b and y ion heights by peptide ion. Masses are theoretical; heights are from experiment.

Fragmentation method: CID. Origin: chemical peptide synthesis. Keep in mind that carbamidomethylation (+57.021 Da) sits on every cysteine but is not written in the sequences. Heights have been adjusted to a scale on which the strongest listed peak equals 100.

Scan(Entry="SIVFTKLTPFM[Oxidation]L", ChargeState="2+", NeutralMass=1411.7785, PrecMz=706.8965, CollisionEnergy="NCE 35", ions=[(279.137,4.0,"y2+"),(300.192,4.0,"b3+"),(426.206,2.0,"y3+"),(447.260,2.0,"b4+"),(523.258,94.0,"y4+"),(548.308,4.0,"b5+"),(557.304,3.0,"y9++"),(567.832,2.0,"b10++"),(606.839,17.0,"y10++"),(624.306,18.0,"y5+"),(641.349,30.0,"b11++"),(663.380,5.0,"y11++"),(676.403,7.0,"b6+"),(737.390,4.0,"y6+"),(789.487,15.0,"b7+"),(865.485,5.0,"y7+"),(890.535,100.0,"b8+"),(966.533,7.0,"y8+"),(987.587,1.0,"b9+"),(1113.601,12.0,"y9+"),(1134.656,3.0,"b10+"),(1212.670,5.0,"y10+")])

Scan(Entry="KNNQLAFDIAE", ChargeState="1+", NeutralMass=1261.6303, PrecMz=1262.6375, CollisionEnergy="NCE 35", ions=[(447.209,2.0,"y4+"),(485.247,3.0,"b4+"),(598.331,11.0,"b5+"),(665.314,1.0,"y6+"),(669.368,18.0,"b6+"),(778.398,3.0,"y7+"),(816.436,36.0,"b7+"),(906.457,2.0,"y8+"),(931.463,92.0,"b8+"),(1020.500,2.0,"y9+"),(1044.547,100.0,"b9+"),(1115.584,89.0,"b10+"),(1134.543,4.0,"y10+")])

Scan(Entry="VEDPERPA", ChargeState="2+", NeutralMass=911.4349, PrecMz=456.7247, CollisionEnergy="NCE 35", ions=[(187.108,7.0,"y2+"),(229.118,46.0,"b2+"),(343.209,17.0,"y3+"),(344.145,43.0,"b3+"),(407.190,2.0,"y7++"),(412.201,2.0,"b7++"),(441.198,1.0,"b4+"),(472.251,2.0,"y4+"),(569.304,51.0,"y5+"),(570.241,16.0,"b5+"),(684.331,100.0,"y6+"),(726.342,12.0,"b6+"),(813.374,3.0,"y7+")])

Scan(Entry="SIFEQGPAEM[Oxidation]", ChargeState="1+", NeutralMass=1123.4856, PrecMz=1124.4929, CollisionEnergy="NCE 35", ions=[(366.133,2.0,"y3+"),(463.186,54.0,"y4+"),(477.234,2.0,"b4+"),(520.207,93.0,"y5+"),(605.293,4.0,"b5+"),(648.266,42.0,"y6+"),(662.314,7.0,"b6+"),(759.367,17.0,"b7+"),(777.308,23.0,"y7+"),(830.404,18.0,"b8+"),(924.377,65.0,"y8+"),(959.447,100.0,"b9+")])

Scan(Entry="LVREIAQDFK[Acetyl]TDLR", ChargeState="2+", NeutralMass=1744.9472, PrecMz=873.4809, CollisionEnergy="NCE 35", ions=[(288.203,34.0,"y2+"),(369.261,2.0,"b3+"),(498.303,3.0,"b4+"),(611.388,2.0,"b5+"),(674.383,2.0,"y5+"),(682.425,2.0,"b6+"),(767.405,1.0,"y12++"),(810.483,5.0,"b7+"),(816.939,2.0,"y13++"),(821.452,57.0,"y6+"),(925.510,65.0,"b8+"),(936.479,6.0,"y7+"),(1064.537,4.0,"y8+"),(1072.579,4.0,"b9+"),(1135.574,10.0,"y9+"),(1242.684,4.0,"b10+"),(1248.658,5.0,"y10+"),(1343.732,2.0,"b11+"),(1377.701,6.0,"y11+"),(1458.759,100.0,"b12+"),(1571.843,4.0,"b13+")])

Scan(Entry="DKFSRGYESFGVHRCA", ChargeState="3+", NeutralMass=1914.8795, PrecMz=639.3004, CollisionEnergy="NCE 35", ions=[(239.618,2.2,"b4++"),(244.129,8.7,"b2+"),(250.086,4.3,"y2+"),(272.126,15.2,"y4++"),(321.661,10.9,"y5++"),(346.180,2.2,"b6++"),(350.171,13.0,"y6++"),(391.198,4.3,"b3+"),(406.187,19.6,"y3+"),(423.706,13.0,"y7++"),(427.711,2.2,"b7++"),(467.222,19.6,"y8++"),(478.230,6.5,"b4+"),(492.233,15.2,"b8++"),(531.743,23.9,"y9++"),(535.749,13.0,"b9++"),(543.246,67.4,"y4+"),(609.283,84.8,"b10++"),(613.275,13.0,"y10++"),(634.331,4.3,"b5+"),(687.328,30.4,"b12++"),(691.352,13.0,"b6+"),(699.336,50.0,"y6+"),(719.836,21.7,"y12++"),(755.857,17.4,"b13++"),(763.352,32.6,"y13++"),(833.908,15.2,"b14++"),(836.886,100.0,"y14++"),(846.404,17.4,"y7+"),(854.416,4.3,"b7+"),(900.934,4.3,"y15++"),(913.923,10.9,"b15++"),(933.436,13.0,"y8+"),(983.458,13.0,"b8+"),(1070.490,4.3,"b9+"),(1217.559,4.3,"b10+"),(1274.580,2.2,"b11+"),(1373.648,4.3,"b12+")])